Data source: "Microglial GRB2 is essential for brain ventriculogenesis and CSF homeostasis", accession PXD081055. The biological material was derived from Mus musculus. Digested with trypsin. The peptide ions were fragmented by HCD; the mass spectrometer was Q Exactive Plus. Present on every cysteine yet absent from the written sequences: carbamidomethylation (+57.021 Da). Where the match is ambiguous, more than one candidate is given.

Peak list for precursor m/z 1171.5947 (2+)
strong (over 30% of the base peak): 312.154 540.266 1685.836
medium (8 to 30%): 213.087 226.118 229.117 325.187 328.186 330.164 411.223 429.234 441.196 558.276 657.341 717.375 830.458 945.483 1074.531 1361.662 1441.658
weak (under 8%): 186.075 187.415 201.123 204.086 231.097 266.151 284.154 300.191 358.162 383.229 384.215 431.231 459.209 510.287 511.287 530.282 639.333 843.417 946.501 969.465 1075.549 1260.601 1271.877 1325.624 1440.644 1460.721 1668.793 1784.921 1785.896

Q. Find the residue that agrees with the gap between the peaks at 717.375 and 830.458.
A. Spacing 113.083 -> leucine or isoleucine (L/I), residue mass 113.084.

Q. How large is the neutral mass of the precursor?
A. The m/z less the proton mass (1.00728), all multiplied by 2, is 2341.175 Da.

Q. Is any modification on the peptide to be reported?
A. No modifications to list.

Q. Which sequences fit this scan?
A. ETVVEVPQVTWEDIGGLEDVK (0.99)

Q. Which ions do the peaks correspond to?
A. 201.123 TV internal, 213.087 b2-H2O, 226.118 PQ internal, 229.117 VE internal, 231.097 b2, 300.191 TVV internal, 312.154 b3-H2O, 325.187 VPQ internal, 328.186 VVE internal, 330.164 b3, 358.162 EDI internal, 411.223 b4-H2O, 429.234 b4, 530.282 a5, 540.266 b5-H2O, 558.276 b5, 639.333 b6-H2O, 657.341 b6, 717.375 y7, 830.458 y8, 843.417 y15²⁺, 945.483 y9, 1074.531 y10, 1260.601 y11, 1361.662 y12, 1460.721 y13, 1668.793 y15-NH3, 1685.836 y15, 1784.921 y16

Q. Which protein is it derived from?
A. Transitional endoplasmic reticulum ATPase (Vcp, Q01853), residues 466 to 486.

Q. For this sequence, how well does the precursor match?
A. Calculated m/z 1171.5917 implies an error of +2.5 ppm.